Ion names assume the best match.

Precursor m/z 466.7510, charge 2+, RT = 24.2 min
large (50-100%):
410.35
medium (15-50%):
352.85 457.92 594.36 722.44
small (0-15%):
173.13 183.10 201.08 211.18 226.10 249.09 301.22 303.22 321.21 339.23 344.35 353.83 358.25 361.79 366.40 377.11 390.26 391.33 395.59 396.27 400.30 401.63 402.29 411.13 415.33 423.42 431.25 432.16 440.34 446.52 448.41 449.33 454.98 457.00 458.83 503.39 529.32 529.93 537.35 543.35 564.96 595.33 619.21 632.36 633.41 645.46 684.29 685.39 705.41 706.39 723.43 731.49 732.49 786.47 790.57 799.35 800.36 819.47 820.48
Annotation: a(2) at 183.10; b(2) at 211.18; y(6)-H2O++ at 352.85; y(6)++ at 361.79; y(3) at 390.26; y(3) 13C at 391.33; y(7)++ at 410.35; prec-H2O++ at 457.92; y(4) at 537.35; y(5) at 594.36; y(5) 13C at 595.33; y(6)-NH3 at 705.41; y(6)-NH3 13C at 706.39; y(6) at 722.44; y(6) 13C at 723.43; y(7) at 819.47; y(7) 13C at 820.48
Assignment: LPQGFSQR
Est. probability: 99%
Mass error: -0.1 ppm; Matched intensity: 62%; Bond coverage: 5 of 7; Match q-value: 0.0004; Observed mass: 931.487 Da

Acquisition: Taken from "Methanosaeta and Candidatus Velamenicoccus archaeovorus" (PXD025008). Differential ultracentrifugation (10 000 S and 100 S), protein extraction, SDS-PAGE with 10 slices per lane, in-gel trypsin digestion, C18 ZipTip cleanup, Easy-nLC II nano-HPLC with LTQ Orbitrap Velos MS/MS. Experimental condition: run type: fraction series; organism: Methanosaeta and Candidatus Velamenicoccus archaeovorus (enrichment culture); material: cells; medium: methanogenic medium with limonene as carbon source; extract: 10 000 S pellet (10kS cells); fraction: gel slice 04. Enzyme: trypsin. Instrument used: LTQ Orbitrap Velos. Fragmentation used: CID. Fragment m/z values are accurate only to about 0.5.